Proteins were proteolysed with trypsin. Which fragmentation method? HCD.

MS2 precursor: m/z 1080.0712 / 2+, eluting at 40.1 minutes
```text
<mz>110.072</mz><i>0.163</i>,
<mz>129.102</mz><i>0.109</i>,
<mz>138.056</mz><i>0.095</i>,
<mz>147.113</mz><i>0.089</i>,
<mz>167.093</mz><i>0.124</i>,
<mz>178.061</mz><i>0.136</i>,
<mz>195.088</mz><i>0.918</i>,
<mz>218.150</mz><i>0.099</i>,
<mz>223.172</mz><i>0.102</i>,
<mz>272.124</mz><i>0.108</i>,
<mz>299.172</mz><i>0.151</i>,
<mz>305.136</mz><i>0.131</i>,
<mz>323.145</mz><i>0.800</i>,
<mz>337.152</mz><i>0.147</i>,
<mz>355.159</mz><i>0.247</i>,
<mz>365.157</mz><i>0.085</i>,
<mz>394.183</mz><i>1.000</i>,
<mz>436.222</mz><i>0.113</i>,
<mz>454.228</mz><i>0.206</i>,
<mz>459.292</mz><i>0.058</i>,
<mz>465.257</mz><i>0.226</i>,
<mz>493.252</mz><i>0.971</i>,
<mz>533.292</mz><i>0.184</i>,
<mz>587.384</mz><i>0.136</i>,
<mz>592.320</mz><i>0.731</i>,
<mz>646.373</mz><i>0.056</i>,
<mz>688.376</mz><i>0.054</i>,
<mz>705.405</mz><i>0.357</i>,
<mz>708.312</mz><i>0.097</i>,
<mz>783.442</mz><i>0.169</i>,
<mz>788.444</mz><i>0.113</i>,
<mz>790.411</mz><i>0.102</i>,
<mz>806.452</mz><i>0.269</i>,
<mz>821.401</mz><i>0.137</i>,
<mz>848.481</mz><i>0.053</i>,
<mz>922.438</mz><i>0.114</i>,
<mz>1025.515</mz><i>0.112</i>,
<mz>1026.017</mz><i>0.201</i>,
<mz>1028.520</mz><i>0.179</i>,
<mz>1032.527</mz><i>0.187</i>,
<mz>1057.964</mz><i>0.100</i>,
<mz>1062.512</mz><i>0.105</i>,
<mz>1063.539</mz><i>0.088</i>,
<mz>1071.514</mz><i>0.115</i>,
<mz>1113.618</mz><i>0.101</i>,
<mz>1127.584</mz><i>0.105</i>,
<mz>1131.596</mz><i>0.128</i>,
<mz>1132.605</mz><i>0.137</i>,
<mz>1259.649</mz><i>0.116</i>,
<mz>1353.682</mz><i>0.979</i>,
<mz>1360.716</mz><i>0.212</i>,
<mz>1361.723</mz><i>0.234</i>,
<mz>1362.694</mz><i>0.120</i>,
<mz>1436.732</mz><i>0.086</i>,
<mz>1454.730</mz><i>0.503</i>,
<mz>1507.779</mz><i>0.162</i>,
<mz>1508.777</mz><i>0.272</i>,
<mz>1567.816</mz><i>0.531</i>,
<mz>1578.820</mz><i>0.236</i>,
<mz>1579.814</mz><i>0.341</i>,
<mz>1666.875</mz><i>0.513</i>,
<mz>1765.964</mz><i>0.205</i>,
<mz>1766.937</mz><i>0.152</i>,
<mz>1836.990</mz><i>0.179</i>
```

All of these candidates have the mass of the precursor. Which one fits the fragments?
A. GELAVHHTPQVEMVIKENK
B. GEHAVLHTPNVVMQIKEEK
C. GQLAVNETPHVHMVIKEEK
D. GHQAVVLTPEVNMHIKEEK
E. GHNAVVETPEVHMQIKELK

D, which is GHQAVVLTPEVNMHIKEEK. Tally of matched b and y ions: 1 for A, 3 for B, 4 for C, 19 for D and 2 for E.

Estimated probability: 0.99
Assigned peaks:
m/z 110.072: imm H
m/z 129.102: y(1)-H2O+
m/z 147.113: y(1)+
m/z 167.093: a(2)+
m/z 195.088: b(2)+
m/z 299.172: internal-QAV
m/z 305.136: b(3)-H2O+
m/z 323.145: b(3)+
m/z 394.183: b(4)+
m/z 465.257: a(5)+
m/z 493.252: b(5)+
m/z 533.292: y(4)+
m/z 592.320: b(6)+
m/z 646.373: y(5)+
m/z 688.376: b(7)-NH3+
m/z 705.405: b(7)+
m/z 708.312: internal-PEVNMH
m/z 783.442: y(6)+
m/z 788.444: b(8)-H2O+
m/z 806.452: b(8)+
m/z 1028.520: y(8)+
m/z 1127.584: y(9)+
m/z 1353.682: y(11)+
m/z 1436.732: y(12)-H2O+
m/z 1454.730: y(12)+
m/z 1567.816: y(13)+
m/z 1666.875: y(14)+
m/z 1765.964: y(15)+
m/z 1836.990: y(16)+